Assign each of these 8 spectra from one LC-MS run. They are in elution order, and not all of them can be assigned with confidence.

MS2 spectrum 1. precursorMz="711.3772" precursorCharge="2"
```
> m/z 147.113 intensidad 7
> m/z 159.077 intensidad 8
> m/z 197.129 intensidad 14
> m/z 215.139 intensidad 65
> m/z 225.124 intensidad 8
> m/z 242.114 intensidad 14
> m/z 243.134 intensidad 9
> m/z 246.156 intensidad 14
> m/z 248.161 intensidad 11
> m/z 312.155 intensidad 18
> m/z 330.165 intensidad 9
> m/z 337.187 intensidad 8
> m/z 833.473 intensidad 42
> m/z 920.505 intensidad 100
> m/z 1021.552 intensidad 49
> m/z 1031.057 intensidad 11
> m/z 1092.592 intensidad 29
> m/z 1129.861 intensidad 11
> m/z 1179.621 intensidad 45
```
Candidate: ELSATSSTQK(+27.99)ITK
Match confidence: very likely, 85%
Annotated peaks:
| m/z | ion |
|---|---|
| 147.113 | y1 |
| 248.161 | y2 |
| 833.473 | y7 |
| 920.505 | y8 |
| 1021.552 | y9 |
| 1092.592 | y10 |
| 1179.621 | y11 |
| 243.134 | b2 |
| 330.165 | b3 |
| 225.124 | b2-H2O |
| 312.155 | b3-H2O |
| 215.139 | a2 |
| 159.077 | internal SA |

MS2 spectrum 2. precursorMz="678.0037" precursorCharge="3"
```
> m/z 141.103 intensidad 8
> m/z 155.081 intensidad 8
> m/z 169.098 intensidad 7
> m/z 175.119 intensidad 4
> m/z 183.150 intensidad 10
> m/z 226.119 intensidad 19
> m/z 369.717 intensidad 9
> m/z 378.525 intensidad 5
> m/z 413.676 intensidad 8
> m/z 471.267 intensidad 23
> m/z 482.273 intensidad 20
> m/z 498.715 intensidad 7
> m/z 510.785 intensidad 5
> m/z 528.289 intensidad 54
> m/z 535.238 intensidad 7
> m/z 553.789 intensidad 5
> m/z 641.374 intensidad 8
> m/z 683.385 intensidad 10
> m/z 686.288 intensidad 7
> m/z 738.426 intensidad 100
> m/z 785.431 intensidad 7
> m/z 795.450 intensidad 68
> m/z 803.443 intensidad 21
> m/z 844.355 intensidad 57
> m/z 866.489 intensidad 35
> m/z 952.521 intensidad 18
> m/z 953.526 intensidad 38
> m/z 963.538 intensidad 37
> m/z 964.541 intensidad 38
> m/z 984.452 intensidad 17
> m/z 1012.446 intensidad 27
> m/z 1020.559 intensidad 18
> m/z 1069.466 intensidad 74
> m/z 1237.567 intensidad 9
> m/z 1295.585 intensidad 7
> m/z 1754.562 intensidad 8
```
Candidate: (+57.02)-NGDRGETGPAGPAGPIGPAGAR
Match confidence: toss-up, 60%
Runners-up: NGDRGE(+57.02)TGPAGPAGPIGPAGAR (long shot, 5%)
Annotated peaks, assuming the first:
| m/z | ion |
|---|---|
| 175.119 | y1 |
| 471.267 | y5 |
| 528.289 | y6 |
| 641.374 | y7 |
| 738.426 | y8 |
| 369.717 | y8^2+ |
| 795.450 | y9 |
| 866.489 | y10 |
| 963.538 | y11 |
| 482.273 | y11^2+ |
| 1020.559 | y12 |
| 510.785 | y12^2+ |
| 686.288 | b6 |
| 844.355 | b8 |
| 1012.446 | b10 |
| 1069.466 | b11 |
| 535.238 | b11^2+ |
| 1237.567 | b13 |
| 413.676 | b8-H2O^2+ |
| 984.452 | a10 |
| 141.103 | internal PA-CO |
| 155.081 | internal GP |
| 169.098 | internal PA |
| 226.119 | internal GPA |
| 964.541 | y11 isotope |

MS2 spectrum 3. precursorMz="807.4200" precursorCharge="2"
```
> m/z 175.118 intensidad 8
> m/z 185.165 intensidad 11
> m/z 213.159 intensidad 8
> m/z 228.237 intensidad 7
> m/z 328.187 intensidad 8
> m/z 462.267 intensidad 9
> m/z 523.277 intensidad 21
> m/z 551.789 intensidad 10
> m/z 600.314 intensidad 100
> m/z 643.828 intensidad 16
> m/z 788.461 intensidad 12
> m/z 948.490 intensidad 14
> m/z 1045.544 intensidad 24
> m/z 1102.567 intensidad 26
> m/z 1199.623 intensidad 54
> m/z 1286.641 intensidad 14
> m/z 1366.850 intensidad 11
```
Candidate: VLDSPGPC(+57.02)GK(+27.99)LTVSR
Match confidence: likely, 70%
Annotated peaks:
| m/z | ion |
|---|---|
| 175.118 | y1 |
| 462.267 | y4 |
| 788.461 | y7 |
| 948.490 | y8 |
| 1045.544 | y9 |
| 523.277 | y9^2+ |
| 1102.567 | y10 |
| 551.789 | y10^2+ |
| 1199.623 | y11 |
| 600.314 | y11^2+ |
| 1286.641 | y12 |
| 643.828 | y12^2+ |
| 213.159 | b2 |
| 328.187 | b3 |
| 185.165 | a2 |

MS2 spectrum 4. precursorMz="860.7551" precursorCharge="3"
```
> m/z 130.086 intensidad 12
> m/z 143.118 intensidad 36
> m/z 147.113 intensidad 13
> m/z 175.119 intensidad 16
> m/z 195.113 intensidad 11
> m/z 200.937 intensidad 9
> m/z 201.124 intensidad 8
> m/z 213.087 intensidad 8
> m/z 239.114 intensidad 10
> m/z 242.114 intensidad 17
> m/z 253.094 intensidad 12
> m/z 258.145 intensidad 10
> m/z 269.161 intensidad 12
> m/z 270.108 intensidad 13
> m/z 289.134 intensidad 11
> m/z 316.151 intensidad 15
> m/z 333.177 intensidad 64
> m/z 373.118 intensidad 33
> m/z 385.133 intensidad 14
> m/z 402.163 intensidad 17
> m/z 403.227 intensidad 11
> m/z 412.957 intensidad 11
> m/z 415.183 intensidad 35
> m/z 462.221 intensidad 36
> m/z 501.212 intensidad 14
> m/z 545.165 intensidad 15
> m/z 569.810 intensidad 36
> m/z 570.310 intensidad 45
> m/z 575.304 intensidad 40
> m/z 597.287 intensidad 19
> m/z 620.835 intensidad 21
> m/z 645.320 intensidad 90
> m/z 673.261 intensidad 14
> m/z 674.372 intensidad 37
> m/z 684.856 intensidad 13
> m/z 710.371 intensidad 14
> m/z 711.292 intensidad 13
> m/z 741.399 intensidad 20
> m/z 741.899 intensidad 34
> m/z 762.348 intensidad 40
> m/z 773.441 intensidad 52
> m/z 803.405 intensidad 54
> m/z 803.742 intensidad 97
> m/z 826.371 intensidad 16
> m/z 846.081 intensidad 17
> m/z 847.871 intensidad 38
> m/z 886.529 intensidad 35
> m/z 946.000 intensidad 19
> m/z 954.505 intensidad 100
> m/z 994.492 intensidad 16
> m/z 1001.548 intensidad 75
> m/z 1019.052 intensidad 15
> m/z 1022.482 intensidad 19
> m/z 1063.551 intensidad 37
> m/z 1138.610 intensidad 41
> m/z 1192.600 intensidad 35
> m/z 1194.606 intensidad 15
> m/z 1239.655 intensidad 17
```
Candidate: (+57.02)-DPDC(+57.02)KPTIDLETHDIVVIEGEK
Match confidence: likely, 65%
Annotated peaks:
| m/z | ion |
|---|---|
| 147.113 | y1 |
| 333.177 | y3 |
| 462.221 | y4 |
| 575.304 | y5 |
| 674.372 | y6 |
| 773.441 | y7 |
| 886.529 | y8 |
| 1001.548 | y9 |
| 1138.610 | y10 |
| 569.810 | y10^2+ |
| 1239.655 | y11 |
| 684.856 | y12^2+ |
| 741.399 | y13^2+ |
| 954.505 | y17^2+ |
| 803.405 | y21^3+ |
| 270.108 | b2 |
| 385.133 | b3 |
| 545.165 | b4 |
| 673.261 | b5 |
| 847.871 | b14^2+ |
| 130.086 | y1-NH3 |
| 258.145 | y2-H2O |
| 316.151 | y3-NH3 |
| 946.000 | y17-NH3^2+ |
| 242.114 | a2 |
| 213.087 | internal PD |
| 239.114 | internal TH |
| 253.094 | internal HD |
| 289.134 | internal C(+57.02)K |
| 373.118 | internal PDC(+57.02) |
| 501.212 | internal PDC(+57.02)K |
| 570.310 | y10^2+ isotope |
| 741.899 | y13^2+ isotope |
| 803.742 | y21^3+ isotope |

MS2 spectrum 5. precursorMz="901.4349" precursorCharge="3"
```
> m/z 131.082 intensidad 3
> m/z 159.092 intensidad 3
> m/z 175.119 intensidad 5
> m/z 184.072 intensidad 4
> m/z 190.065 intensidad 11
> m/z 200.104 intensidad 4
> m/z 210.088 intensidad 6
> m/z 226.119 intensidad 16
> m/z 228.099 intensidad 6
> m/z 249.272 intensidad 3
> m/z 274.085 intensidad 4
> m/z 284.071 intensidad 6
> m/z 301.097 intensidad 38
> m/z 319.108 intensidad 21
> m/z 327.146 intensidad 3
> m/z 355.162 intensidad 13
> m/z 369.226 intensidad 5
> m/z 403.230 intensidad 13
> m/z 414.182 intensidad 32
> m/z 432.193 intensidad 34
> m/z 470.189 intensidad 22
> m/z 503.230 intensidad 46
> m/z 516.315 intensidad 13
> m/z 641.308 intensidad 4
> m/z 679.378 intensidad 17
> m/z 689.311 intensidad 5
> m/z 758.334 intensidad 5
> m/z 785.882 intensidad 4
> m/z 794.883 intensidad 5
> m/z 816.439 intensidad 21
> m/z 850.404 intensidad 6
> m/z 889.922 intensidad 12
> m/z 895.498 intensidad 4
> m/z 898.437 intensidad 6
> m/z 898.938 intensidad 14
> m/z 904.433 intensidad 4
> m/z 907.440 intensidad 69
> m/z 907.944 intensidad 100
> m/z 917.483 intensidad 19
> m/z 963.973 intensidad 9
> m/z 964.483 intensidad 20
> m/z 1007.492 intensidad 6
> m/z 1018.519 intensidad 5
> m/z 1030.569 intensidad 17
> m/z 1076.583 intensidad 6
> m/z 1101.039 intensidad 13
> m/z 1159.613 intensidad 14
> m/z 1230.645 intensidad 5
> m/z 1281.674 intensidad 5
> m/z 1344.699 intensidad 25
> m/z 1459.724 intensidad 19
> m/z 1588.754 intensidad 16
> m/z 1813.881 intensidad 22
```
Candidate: (+57.02)-C(+57.02)TLAWSLPQEDGGAEITHYIVER
Match confidence: likely, 75%
Annotated peaks:
| m/z | ion |
|---|---|
| 175.119 | y1 |
| 403.230 | y3 |
| 516.315 | y4 |
| 679.378 | y5 |
| 816.439 | y6 |
| 917.483 | y7 |
| 1030.569 | y8 |
| 1159.613 | y9 |
| 1230.645 | y10 |
| 1344.699 | y12 |
| 1459.724 | y13 |
| 1588.754 | y14 |
| 794.883 | y14^2+ |
| 1813.881 | y16 |
| 907.440 | y16^2+ |
| 963.973 | y17^2+ |
| 1007.492 | y18^2+ |
| 319.108 | b2 |
| 432.193 | b3 |
| 503.230 | b4 |
| 689.311 | b5 |
| 785.882 | y14-H2O^2+ |
| 850.404 | y15-NH3^2+ |
| 898.437 | y16-H2O^2+ |
| 301.097 | b2-H2O |
| 414.182 | b3-H2O |
| 758.334 | b6-H2O |
| 190.065 | a1 |
| 226.119 | internal PQ |
| 355.162 | internal PQE |
| 470.189 | internal PQED |
| 159.092 | immonium W |
| 907.944 | y16^2+ isotope |
| 964.483 | y17^2+ isotope |

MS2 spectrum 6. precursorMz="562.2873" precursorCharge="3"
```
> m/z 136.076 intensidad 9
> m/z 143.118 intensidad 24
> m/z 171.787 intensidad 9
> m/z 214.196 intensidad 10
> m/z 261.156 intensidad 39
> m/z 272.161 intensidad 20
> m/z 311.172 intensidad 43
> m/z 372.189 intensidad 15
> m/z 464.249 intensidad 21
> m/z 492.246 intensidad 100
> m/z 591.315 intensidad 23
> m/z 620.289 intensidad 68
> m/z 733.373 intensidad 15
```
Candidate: (+57.02)-ITGYVVDFLTEENK
Match confidence: toss-up, 40%
Annotated peaks:
| m/z | ion |
|---|---|
| 261.156 | y2 |
| 620.289 | y5 |
| 733.373 | y6 |
| 272.161 | b2 |
| 492.246 | b4 |
| 591.315 | b5 |
| 372.189 | y3-H2O |
| 311.172 | b3-H2O |
| 143.118 | a1 |
| 464.249 | a4 |
| 136.076 | immonium Y |

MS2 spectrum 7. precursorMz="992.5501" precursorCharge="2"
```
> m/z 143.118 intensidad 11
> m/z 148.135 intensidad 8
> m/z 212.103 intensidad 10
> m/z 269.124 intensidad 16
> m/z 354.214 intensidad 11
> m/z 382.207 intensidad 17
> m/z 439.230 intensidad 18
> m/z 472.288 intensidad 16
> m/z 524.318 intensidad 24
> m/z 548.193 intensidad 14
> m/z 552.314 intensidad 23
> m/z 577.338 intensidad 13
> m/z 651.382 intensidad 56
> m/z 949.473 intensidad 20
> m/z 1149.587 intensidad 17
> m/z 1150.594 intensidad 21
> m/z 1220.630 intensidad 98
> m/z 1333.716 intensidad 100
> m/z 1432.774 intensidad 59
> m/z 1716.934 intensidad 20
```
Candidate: (+57.02)-LPNGLVIASLENYAPLSR
Match confidence: likely, 75%
Annotated peaks:
| m/z | ion |
|---|---|
| 472.288 | y4 |
| 949.473 | y8 |
| 1149.587 | y10 |
| 1220.630 | y11 |
| 1333.716 | y12 |
| 1432.774 | y13 |
| 1716.934 | y16 |
| 382.207 | b3 |
| 439.230 | b4 |
| 552.314 | b5 |
| 651.382 | b6 |
| 143.118 | a1 |
| 354.214 | a3 |
| 524.318 | a5 |
| 212.103 | internal PN |
| 269.124 | internal PNG |
| 1150.594 | y10 isotope |

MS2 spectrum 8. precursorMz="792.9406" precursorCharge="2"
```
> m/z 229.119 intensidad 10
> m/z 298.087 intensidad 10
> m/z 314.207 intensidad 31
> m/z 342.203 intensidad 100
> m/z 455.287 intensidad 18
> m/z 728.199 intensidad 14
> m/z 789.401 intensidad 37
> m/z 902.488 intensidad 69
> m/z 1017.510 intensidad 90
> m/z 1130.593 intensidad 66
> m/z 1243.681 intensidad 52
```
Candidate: (+27.99)-SLILLDLSYNHLR
Match confidence: likely, 75%
Runners-up: S(+27.99)LILLDLSYNHLR (long shot, 10%)
Annotated peaks, assuming the first:
| m/z | ion |
|---|---|
| 789.401 | y6 |
| 902.488 | y7 |
| 1017.510 | y8 |
| 1130.593 | y9 |
| 1243.681 | y10 |
| 229.119 | b2 |
| 342.203 | b3 |
| 455.287 | b4 |
| 314.207 | a3 |

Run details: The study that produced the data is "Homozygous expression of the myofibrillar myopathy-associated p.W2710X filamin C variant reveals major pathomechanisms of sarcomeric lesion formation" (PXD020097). Organism: Mus musculus. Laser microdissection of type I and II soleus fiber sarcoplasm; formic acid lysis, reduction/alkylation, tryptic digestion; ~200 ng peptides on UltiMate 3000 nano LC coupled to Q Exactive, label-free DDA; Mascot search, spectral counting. Sample details: material: soleus muscle fiber sarcoplasm, laser-microdissected; extract: tryptic digest. Digestion of the proteins employed trypsin. Acquisition was done on Q Exactive.